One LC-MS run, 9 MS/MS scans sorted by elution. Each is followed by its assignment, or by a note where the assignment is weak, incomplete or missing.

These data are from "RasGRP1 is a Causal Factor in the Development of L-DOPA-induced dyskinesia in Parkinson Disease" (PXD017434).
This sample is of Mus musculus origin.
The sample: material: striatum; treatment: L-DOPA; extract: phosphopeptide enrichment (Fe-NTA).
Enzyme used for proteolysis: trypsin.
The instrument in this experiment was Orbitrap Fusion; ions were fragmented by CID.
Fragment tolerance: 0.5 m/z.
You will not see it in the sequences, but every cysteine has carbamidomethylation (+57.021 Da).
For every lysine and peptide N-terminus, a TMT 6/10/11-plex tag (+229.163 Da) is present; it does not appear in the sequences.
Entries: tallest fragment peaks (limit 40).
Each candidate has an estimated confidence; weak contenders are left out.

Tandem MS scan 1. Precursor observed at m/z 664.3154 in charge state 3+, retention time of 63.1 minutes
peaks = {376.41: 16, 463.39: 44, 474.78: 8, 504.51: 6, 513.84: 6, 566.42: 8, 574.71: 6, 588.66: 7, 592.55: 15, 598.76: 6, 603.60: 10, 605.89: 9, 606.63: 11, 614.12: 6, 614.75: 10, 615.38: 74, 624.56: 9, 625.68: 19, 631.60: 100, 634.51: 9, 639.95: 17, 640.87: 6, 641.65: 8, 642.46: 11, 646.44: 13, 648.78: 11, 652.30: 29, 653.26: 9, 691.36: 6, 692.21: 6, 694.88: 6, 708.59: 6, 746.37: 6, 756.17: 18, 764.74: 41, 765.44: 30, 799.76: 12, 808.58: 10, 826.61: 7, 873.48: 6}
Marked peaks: 376.41 y1+ +K | 463.39 y2+ +S | 592.55 y3+ +E | 826.61 b6+ | 513.84 b8++ +SL | 614.75 b10++ +DS | 764.74 b13++ +GNE | 605.89 b10-H2O++ | 634.51 b11-H2O++ | 691.36 b12-H2O++ | 756.17 b13-H2O++ | 808.58 b14++ or b6-H2O+ | 631.60 precursor-H3PO4+++
Proposed peptides:
#1 SS[+79.9663]PSTGSLDSGNESK (30%)
#2 SSPSTGS[+79.9663]LDSGNESK (20%)
#3 SSPST[+79.9663]GSLDSGNESK (10%)
#4 SSPSTGSLDS[+79.9663]GNESK (10%)
The fragments leave the site open.

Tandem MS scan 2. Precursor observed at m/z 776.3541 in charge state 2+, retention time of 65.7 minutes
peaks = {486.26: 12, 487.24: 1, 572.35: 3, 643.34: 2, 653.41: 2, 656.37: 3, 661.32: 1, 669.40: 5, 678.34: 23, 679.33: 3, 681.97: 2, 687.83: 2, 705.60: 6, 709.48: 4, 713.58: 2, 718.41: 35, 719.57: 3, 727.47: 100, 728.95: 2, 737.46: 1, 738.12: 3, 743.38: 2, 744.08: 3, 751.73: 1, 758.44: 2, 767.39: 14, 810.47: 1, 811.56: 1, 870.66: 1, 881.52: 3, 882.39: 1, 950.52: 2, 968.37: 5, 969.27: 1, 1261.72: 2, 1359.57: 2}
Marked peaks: 486.26 y4+ | 572.35 b4-H3PO4+ | 643.34 b5-H3PO4+ | 881.52 b7-H2O+ | 968.37 b8-H3PO4+ | 1359.57 b11-H2O+ | 727.47 precursor-H3PO4++ | 767.39 precursor-H2O++ | 487.24 y4+ M+1 | 969.27 b8-H3PO4+ M+1
Proposed peptides:
#1 T[+79.9663]ATSASAS[+79.9663]PTLR (45%)
#2 TAT[+79.9663]SASAS[+79.9663]PTLR (25%)
#3 TATS[+79.9663]ASAS[+79.9663]PTLR (15%)
#4 T[+79.9663]ATSAS[+79.9663]ASPTLR (5%)
The fragments leave the site open.

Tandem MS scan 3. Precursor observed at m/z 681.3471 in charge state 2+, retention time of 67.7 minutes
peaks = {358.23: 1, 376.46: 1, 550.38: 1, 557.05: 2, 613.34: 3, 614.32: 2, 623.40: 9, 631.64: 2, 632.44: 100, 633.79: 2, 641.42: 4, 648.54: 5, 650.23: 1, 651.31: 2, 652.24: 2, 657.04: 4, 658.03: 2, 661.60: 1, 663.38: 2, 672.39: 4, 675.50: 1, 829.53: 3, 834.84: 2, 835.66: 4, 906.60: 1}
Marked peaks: 550.38 y3+ +SSK | 651.31 y4+ +T | 906.60 y6-H3PO4+ | 613.34 b3-H3PO4+ | 632.44 precursor-H3PO4++ | 672.39 precursor-H2O++
Proposed peptides:
#1 QWS[+79.9663]TSSK (55%)
#2 QWST[+79.9663]SSK (35%)
The fragments leave the site open.

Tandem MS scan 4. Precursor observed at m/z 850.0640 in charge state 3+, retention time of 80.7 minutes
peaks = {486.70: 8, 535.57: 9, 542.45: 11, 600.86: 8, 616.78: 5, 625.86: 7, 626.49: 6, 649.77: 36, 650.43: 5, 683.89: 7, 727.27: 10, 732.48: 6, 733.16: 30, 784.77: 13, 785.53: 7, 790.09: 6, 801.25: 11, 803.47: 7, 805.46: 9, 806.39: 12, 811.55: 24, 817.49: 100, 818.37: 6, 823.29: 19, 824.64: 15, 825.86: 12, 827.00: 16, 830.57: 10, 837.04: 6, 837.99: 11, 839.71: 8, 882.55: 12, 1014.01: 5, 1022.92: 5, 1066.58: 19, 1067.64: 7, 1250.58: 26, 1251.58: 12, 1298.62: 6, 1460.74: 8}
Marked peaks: 1066.58 y12+ | 1250.58 y14+ +PS | 625.86 y14++ | 1460.74 y16+ +PL | 823.29 y18++ +PS | 1298.62 b9+ | 616.78 y14-H2O++ | 542.45 b3-H3PO4+ | 806.39 b5-H3PO4+ | 600.86 b9-H3PO4++ | 784.77 b13-H3PO4++ | 649.77 b9++ or b10-H3PO4++ | 882.55 y10+ or b14++ | 817.49 precursor-H3PO4+++ | 1251.58 y14+ M+1
Proposed peptides:
#1 SRS[+79.9663]PS[+79.9663]PSPLPSPSPGSGPSAGPR (40%)
#2 SRS[+79.9663]PSPS[+79.9663]PLPSPSPGSGPSAGPR (30%)
#3 SRSPS[+79.9663]PS[+79.9663]PLPSPSPGSGPSAGPR (10%)
The fragments leave the site open.

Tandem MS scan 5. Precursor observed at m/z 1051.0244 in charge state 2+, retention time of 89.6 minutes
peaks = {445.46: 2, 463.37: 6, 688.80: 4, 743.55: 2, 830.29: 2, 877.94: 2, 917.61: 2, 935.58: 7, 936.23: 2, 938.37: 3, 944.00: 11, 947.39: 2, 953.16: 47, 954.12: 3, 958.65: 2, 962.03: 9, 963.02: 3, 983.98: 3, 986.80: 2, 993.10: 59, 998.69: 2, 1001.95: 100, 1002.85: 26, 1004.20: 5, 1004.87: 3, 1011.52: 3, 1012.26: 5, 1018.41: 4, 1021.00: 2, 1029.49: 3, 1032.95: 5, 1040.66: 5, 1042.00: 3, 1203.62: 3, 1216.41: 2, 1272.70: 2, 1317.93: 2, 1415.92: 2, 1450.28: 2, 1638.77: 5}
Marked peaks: 463.37 y2+ +SK | 935.58 y4+ +KD | 938.37 b6+ | 1638.77 b10+ | 445.46 y2-H2O+ | 917.61 y4-H2O+ | 1001.95 precursor-H3PO4++ | 1042.00 precursor-H2O++
Proposed peptides:
#1 S[+79.9663]SSIS[+79.9663]SIDKDSK (10%)
#2 S[+79.9663]SSISS[+79.9663]IDKDSK (10%)
#3 SSS[+79.9663]ISS[+79.9663]IDKDSK (10%)
#4 S[+79.9663]SS[+79.9663]ISSIDKDSK (10%)
The fragments leave the site open.

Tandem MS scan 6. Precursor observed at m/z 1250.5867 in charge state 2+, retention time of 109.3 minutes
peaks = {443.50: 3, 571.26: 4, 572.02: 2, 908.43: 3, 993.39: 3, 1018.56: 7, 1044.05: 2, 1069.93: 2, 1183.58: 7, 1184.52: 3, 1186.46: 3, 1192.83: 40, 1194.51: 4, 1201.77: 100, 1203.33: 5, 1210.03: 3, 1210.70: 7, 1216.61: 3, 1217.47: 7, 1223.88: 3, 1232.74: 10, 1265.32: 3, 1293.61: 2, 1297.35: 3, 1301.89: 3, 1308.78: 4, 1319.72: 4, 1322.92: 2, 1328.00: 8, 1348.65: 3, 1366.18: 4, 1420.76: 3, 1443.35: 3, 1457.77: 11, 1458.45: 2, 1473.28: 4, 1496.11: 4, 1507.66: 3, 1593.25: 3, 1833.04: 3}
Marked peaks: 1232.74 y8+ | 1319.72 y9+ +S | 1507.66 y11+ +ST | 993.39 b7+ | 443.50 b3-H3PO4+ | 571.26 b4-H3PO4+ | 1201.77 precursor-H3PO4++
Proposed peptides:
#1 GSS[+79.9663]QPNLSTSYSEQEYGK (50%)
#2 GS[+79.9663]SQPNLSTSYSEQEYGK (35%)
The fragments leave the site open.

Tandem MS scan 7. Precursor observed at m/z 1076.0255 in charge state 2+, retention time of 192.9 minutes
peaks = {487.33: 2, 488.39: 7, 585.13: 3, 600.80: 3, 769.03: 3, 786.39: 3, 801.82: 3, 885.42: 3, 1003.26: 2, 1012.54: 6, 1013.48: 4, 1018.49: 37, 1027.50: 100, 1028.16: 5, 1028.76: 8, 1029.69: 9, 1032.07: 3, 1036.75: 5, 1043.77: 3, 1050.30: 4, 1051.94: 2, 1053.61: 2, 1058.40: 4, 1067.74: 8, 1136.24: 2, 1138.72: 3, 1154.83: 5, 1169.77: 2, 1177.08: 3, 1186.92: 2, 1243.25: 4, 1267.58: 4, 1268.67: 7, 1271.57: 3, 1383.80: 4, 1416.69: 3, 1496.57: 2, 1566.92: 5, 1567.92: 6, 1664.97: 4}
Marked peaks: 488.39 y4+ | 1138.72 y10+ | 1267.58 y11+ +E | 1566.92 y14+ +IAD | 585.13 b3+ +TSS[+79.9663] | 487.33 b3-H3PO4+ | 786.39 b6-H3PO4+ | 1027.50 precursor-H3PO4++ | 1567.92 y14+ M+1
Proposed peptides:
#1 TSS[+79.9663]IADEGTYTLDSILR (45%)
#2 TS[+79.9663]SIADEGTYTLDSILR (30%)
#3 T[+79.9663]SSIADEGTYTLDSILR (10%)
The fragments leave the site open.

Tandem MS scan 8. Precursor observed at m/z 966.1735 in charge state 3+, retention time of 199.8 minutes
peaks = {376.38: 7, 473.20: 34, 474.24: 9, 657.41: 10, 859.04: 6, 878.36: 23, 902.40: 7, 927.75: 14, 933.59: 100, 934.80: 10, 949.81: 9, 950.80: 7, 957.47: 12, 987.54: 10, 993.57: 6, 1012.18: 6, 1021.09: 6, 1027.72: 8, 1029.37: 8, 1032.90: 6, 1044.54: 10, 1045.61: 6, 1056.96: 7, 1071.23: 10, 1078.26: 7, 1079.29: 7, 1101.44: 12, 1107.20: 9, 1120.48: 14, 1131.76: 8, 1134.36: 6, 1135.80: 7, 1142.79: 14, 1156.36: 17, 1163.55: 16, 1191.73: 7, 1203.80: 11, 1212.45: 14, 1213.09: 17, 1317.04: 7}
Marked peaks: 376.38 y1+ +K | 473.20 y2+ +P | 657.41 y4+ +AL | 878.36 y13++ | 1029.37 b8+ | 1120.48 b18++ | 1156.36 b19++ +A | 1213.09 b20++ +L | 1044.54 b9-H3PO4+ | 957.47 b16-H3PO4++ | 1107.20 b19-H3PO4++ | 1203.80 b20-H2O++ | 1163.55 b20-H3PO4++ or y19-H2O++ | 933.59 precursor-H3PO4+++ | 474.24 y2+ M+1 | 1045.61 b9-H3PO4+ M+1
Proposed peptides:
#1 GVS[+79.9663]FGSGQLPPYDHLFEVALPK (65%)
#2 GVSFGS[+79.9663]GQLPPYDHLFEVALPK (25%)
The fragments leave the site open.

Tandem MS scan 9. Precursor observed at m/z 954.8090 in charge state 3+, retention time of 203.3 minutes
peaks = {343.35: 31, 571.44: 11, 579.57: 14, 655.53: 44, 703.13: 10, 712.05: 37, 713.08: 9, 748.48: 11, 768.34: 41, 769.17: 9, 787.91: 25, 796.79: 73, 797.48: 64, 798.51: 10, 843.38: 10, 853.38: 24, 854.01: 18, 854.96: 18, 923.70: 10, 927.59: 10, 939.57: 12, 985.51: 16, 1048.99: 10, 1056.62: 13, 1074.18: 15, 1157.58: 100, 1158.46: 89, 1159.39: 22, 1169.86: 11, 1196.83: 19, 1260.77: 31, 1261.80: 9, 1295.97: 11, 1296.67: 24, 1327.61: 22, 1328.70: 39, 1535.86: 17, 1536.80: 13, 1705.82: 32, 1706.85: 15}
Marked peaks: 343.35 y3+ +APR | 571.44 y5+ +VE | 1157.58 y11+ | 579.57 y11++ | 1327.61 y13+ +GL | 1535.86 b12+ | 768.34 b12++ | 796.79 b13++ +G | 1705.82 b14+ +L | 1260.77 b22++ | 787.91 b13-H2O++ | 655.53 b10++ or y13-H2O++ | 712.05 b11++ or y14-H2O++ | 853.38 b14++ or b15-H3PO4++ | 1295.97 b24-H3PO4++ or b23++ | 1158.46 y11+ M+1 | 1536.80 b12+ M+1 | 1706.85 b14+ M+1
Proposed peptides:
#1 TLS[+79.9663]PSEEAQGLLGLPSMAAEVEAPR (45%)
#2 TLSPS[+79.9663]EEAQGLLGLPSMAAEVEAPR (15%)
The fragments leave the site open.